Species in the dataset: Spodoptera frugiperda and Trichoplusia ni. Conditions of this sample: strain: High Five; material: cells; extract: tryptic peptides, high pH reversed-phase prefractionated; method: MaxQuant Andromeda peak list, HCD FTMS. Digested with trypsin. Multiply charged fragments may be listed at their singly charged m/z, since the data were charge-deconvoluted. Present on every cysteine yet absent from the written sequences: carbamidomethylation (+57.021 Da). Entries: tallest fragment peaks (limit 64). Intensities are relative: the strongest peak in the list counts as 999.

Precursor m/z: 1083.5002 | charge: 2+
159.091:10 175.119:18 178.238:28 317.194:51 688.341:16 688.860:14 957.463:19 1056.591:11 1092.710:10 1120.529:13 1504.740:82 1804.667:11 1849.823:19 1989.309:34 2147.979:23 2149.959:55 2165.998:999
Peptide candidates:
  CSWLDEVRYPELGEDAAR (confidence 0.90)
Theoretical neutral mass: 2164.9848 Da
Precursor error: +0.5 ppm
Share of listed intensity explained: 86%
Bonds covered: 5 of 17
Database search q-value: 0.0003
Neutral mass: 2164.986 Da
Labelled peaks:
175.12	y1
317.19	y3
957.46	y9
1120.53	y10
1504.74	y13
1849.82	b15
2166.00	precursor
159.09	imm. W